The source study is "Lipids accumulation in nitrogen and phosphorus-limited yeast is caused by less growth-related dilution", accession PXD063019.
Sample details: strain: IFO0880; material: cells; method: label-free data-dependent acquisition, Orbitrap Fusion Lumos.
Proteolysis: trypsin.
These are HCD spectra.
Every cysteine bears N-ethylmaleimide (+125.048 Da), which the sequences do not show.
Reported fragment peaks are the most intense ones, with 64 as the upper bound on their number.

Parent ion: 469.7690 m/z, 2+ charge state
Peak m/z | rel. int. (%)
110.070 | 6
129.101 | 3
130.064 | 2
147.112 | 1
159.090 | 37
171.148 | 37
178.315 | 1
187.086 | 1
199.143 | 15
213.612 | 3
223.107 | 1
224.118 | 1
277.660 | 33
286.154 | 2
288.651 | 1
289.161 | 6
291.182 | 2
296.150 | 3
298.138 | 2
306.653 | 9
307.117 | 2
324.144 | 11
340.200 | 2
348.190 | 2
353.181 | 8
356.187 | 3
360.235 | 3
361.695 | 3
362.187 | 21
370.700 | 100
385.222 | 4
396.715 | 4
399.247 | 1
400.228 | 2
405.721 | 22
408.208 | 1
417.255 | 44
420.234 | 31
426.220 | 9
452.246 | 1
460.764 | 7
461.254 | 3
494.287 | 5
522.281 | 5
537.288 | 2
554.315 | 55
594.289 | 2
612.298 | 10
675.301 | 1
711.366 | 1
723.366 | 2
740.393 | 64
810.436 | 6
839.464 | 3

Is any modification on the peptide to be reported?
Nope.

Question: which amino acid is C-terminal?
Lysine, K.

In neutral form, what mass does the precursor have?
M = (m/z − 1.00728) × 2 = 937.523 Da.

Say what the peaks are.
* 147.112 = y1 +K
* 360.235 = y3 +GR
* 417.255 = y4 +G
* 554.315 = y5 +H
* 277.660 = y5++
* 740.393 = y6 +W
* 370.700 = y6++
* 839.464 = y7 +V
* 420.234 = y7++
* 199.143 = b2 +VV
* 385.222 = b3 +W
* 522.281 = b4 +H
* 396.715 = b7++ +GGR
* 129.101 = y1-H2O
* 399.247 = y4-H2O
* 400.228 = y4-NH3
* 537.288 = y5-NH3
* 723.366 = y6-NH3
* 362.187 = y6-NH3++
* 171.148 = a2
* 494.287 = a4
* 460.764 = prec-H2O++
* 461.254 = prec-NH3++
* 286.154 = int VW
* 296.150 = int WH-CO
* 324.144 = int WH
* 408.208 = int HGGR
* 110.070 = imm. H
* 159.090 = imm. W

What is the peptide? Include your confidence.
VVWHGGRK
Reliability: 99%
Other possibilities: nothing close